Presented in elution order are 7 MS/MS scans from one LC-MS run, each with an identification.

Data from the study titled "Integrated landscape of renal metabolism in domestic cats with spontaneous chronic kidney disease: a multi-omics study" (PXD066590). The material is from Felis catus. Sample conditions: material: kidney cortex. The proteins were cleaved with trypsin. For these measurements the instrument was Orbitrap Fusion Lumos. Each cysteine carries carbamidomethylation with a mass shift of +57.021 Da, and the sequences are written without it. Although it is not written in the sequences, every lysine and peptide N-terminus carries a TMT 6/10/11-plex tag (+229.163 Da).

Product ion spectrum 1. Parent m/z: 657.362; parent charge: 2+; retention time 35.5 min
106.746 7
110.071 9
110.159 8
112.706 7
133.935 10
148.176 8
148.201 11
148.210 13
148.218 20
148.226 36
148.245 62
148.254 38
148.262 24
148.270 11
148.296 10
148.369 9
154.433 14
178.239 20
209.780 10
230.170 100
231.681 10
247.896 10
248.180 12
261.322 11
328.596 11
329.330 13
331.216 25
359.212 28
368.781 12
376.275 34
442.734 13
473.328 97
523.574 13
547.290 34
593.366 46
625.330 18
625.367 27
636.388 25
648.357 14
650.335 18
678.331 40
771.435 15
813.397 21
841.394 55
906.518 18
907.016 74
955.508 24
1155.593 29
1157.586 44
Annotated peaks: 230.170 -> whole tag | 473.328 -> y2 | 841.394 -> b5 | 678.331 -> b4 | 547.290 -> b3 | 376.275 -> y1 | 359.212 -> b1 | 636.388 -> y3 | 331.216 -> a1 | 955.508 -> y6 | 813.397 -> a5 | 650.335 -> a4 | 648.357 -> p-H2O++
Candidates, best first:
* ESTMYPK: very high, 99%
Bond coverage: 5 of 6
Measured neutral mass: 1312.709 Da
Order taken from the database: S2-T3

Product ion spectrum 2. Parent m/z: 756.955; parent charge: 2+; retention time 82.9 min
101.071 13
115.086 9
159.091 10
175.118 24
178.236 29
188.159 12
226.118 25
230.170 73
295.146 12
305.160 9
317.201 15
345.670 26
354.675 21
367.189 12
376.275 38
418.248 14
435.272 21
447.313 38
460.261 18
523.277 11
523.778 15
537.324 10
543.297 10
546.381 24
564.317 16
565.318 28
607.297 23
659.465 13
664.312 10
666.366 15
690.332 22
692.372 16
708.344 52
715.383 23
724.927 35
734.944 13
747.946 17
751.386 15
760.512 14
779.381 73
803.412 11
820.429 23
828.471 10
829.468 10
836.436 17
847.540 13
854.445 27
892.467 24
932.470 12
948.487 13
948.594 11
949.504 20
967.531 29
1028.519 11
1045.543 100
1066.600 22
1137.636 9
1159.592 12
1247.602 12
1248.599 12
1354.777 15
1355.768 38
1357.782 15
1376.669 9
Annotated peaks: 230.170 -> whole tag | 376.275 -> y1 | 447.313 -> y2 | 967.531 -> b7 | 565.318 -> b3 | 854.445 -> b6 | 546.381 -> y3 | 1066.600 -> b8 | 747.946 -> p-H2O++ | 836.436 -> b6-H2O | 666.366 -> b4 | 317.201 -> b1 | 418.248 -> b2 | 760.512 -> y5 | 847.540 -> y6 | 659.465 -> y4 | 948.594 -> y7 | 537.324 -> a3 | 1137.636 -> b9
Candidates, best first:
* STFTSTIVAK: very high, 99%
Bond coverage: 9 of 9
Measured neutral mass: 1511.895 Da
Order taken from the database: none
Probable co-eluting peptide: ETM[+15.9949]TALQSDPQQQELFR (3+), giving 175.118 -> y1 | 435.272 -> y3 | 460.261 -> b2 | 564.317 -> y4 | 607.297 -> b3 | 692.372 -> y5 | 708.344 -> b4 | 779.381 -> b5 | 820.429 -> y6 | 892.467 -> b6 | 948.487 -> y7 | 1045.543 -> y8 | 1247.602 -> y10

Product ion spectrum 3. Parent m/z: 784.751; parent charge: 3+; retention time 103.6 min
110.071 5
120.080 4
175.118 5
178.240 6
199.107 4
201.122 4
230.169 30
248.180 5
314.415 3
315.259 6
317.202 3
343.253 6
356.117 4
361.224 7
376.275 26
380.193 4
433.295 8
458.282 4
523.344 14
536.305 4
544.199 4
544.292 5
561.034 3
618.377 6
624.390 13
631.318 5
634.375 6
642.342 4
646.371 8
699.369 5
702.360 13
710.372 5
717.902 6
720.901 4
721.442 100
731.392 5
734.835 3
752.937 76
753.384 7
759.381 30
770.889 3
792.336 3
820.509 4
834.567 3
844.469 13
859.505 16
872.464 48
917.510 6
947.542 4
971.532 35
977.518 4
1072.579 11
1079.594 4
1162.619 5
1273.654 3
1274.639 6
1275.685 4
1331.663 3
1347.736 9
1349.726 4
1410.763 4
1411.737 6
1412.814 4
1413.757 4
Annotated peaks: 721.442 -> y4 | 872.464 -> b7 | 971.532 -> b8 | 759.381 -> b6 | 230.169 -> whole tag | 376.275 -> y1 | 523.344 -> y2 | 624.390 -> y3 | 844.469 -> a7 | 702.360 -> b5 | 1072.579 -> b9 | 361.224 -> y4++ | 1274.639 -> b11 | 631.318 -> b4 | 544.292 -> b3 | 201.122 -> internal-VT | 120.080 -> immonium F | 820.509 -> y5 | 199.107 -> internal-PT | 1331.663 -> b12
Candidates, best first:
* GQESAGIVTSDGNSVPTFK: very high, 99%
Bond coverage: 14 of 18
Measured neutral mass: 2351.231 Da
Order taken from the database: G1-E3, S10-D11, N13-S14

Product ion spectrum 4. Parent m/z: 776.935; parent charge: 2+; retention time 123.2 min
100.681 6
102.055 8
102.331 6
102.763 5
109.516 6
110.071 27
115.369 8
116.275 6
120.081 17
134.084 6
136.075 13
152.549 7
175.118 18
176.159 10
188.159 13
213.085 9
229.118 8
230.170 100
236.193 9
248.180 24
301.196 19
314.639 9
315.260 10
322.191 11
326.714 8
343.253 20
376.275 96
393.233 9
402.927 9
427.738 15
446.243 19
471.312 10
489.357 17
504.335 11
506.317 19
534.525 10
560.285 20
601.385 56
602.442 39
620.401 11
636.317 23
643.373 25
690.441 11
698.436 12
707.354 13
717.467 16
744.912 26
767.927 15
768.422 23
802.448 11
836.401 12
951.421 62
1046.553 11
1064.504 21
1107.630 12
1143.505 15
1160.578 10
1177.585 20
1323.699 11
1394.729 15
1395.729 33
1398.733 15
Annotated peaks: 230.170 -> whole tag | 376.275 -> y1 | 951.421 -> b6 | 602.442 -> y3 | 768.422 -> p-NH3++ | 1064.504 -> b7 | 1177.585 -> b8 | 560.285 -> b3 | 446.243 -> b2 | 489.357 -> y2 | 120.081 -> immonium F | 717.467 -> y4 | 767.927 -> p-H2O++ | 707.354 -> b4 | 836.401 -> b5 | 102.055 -> immonium E
Candidates, best first:
* SENFEDLLK: very high, 99%
Bond coverage: 7 of 8
Measured neutral mass: 1551.855 Da
Order taken from the database: S1-E2

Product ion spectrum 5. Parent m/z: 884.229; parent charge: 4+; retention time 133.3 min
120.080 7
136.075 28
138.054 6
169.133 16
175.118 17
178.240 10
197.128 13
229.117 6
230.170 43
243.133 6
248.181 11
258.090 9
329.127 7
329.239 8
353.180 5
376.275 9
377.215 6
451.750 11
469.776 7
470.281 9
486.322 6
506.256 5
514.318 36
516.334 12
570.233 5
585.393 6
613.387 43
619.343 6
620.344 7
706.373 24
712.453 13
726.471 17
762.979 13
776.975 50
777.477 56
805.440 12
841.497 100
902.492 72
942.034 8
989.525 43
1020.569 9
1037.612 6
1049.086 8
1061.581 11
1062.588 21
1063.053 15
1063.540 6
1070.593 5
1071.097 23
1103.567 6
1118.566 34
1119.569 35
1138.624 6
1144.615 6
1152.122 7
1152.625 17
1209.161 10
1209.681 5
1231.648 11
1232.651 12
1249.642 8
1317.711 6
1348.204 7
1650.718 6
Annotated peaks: 841.497 -> b6 | 902.492 -> y8 | 777.477 -> b11++ isotope | 776.975 -> b11++ | 230.170 -> whole tag | 613.387 -> b4 | 989.525 -> y9 | 514.318 -> b3 | 1119.569 -> y10 isotope | 1118.566 -> y10 | 136.075 -> immonium Y | 706.373 -> y6 | 1152.625 -> b18++ isotope | 726.471 -> b5 | 175.118 -> y1 | 169.133 -> internal-PV-CO | 712.453 -> internal-PVTGK | 197.128 -> internal-PV | 805.440 -> y7 | 1232.651 -> y11 isotope | 516.334 -> internal-TGK | 1061.581 -> b17-H2O++ | 451.750 -> y8++ | 1231.648 -> y11 | 258.090 -> internal-PC | 329.239 -> b1 | 1152.122 -> b18++ | 329.127 -> internal-PCA | 619.343 -> y5 | 1037.612 -> b8 | 377.215 -> y3 | 229.117 -> internal-ID | 585.393 -> a4 | 243.133 -> internal-LE | 486.322 -> a3 | 506.256 -> y4 | 1070.593 -> b17++
Candidates, best first:
* VGQVIDPVTGKPCAGTTYLESPVSLETTR: very high, 99%
Bond coverage: 18 of 28
Measured neutral mass: 3532.887 Da
Order taken from the database: G2-Q3, P7-V8, T9-K11, P12-T17

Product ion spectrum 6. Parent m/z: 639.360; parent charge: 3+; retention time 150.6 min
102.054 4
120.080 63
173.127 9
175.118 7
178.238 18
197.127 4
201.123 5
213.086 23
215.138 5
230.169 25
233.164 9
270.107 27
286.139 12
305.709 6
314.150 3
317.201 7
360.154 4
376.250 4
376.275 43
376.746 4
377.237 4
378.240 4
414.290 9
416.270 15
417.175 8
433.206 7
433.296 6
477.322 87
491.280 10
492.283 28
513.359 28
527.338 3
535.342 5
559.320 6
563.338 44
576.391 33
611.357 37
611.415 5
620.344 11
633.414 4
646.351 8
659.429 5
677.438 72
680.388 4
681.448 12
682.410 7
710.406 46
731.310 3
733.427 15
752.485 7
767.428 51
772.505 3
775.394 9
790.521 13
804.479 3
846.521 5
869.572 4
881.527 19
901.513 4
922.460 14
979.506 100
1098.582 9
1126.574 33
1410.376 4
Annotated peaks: 120.080 -> immonium F | 513.359 -> b3 | 230.169 -> whole tag | 881.527 -> b7 | 922.460 -> y8 | 681.448 -> b5 | 414.290 -> b2 | 775.394 -> y7 | 646.351 -> y6 | 752.485 -> b6 | 175.118 -> y1 | 559.320 -> y5 | 102.054 -> immonium E
Candidates, best first:
* ALVPAAELFESGVIDR: very high, 99%
Bond coverage: 10 of 15
Measured neutral mass: 1915.058 Da
Order taken from the database: A1-L2, P4-A5, G12-D15

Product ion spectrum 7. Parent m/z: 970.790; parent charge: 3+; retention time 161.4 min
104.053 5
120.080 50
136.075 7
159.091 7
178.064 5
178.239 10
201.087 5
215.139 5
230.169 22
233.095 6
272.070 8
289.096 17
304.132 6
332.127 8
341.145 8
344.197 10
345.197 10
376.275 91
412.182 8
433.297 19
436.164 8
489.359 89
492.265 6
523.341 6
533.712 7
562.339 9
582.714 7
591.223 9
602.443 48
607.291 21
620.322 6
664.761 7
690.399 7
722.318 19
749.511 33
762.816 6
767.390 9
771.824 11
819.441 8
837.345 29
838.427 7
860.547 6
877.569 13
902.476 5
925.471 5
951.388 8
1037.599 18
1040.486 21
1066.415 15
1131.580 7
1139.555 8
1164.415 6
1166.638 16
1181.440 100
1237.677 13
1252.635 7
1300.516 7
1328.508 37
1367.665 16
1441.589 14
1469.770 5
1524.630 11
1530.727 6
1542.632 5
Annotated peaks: 1181.440 -> b8 | 376.275 -> y1 | 489.359 -> y2 | 120.080 -> immonium F | 602.443 -> y3 | 1328.508 -> b9 | 749.511 -> y4 | 837.345 -> b5 | 230.169 -> whole tag | 607.291 -> b3 | 722.318 -> b4 | 1037.599 -> y6 | 289.096 -> internal-CQ | 1166.638 -> y7 | 1066.415 -> b7 | 1441.589 -> b10 | 1237.677 -> y8 | 877.569 -> y5 | 1524.630 -> b11-H2O | 345.197 -> b1 | 436.164 -> internal-CQF | 951.388 -> b6 | 332.127 -> internal-MAE | 1300.516 -> a9 | 860.547 -> y5-NH3 | 1164.415 -> b8-NH3 | 492.265 -> b2 | 304.132 -> internal-TMA | 233.095 -> internal-TM | 215.139 -> internal-LT | 1469.770 -> y10 | 201.087 -> internal-AE | 1542.632 -> b11 | 104.053 -> immonium M
Candidates, best first:
* DFDDDNDDFLTMAECQFIIK: very high, 99%
Bond coverage: 19 of 19
Measured neutral mass: 2909.348 Da
Order taken from the database: none
Probable co-eluting peptide: EFNFASDVLDYWTQM[+15.9949]EQEGK (3+), giving 433.297 -> y2 | 562.339 -> y3 | 620.322 -> b3 | 690.399 -> y4 | 767.390 -> b4 | 819.441 -> y5 | 838.427 -> b5 | 1040.486 -> b7 | 1139.555 -> b8 | 1252.635 -> b9 | 1367.665 -> b10 | 1530.727 -> b11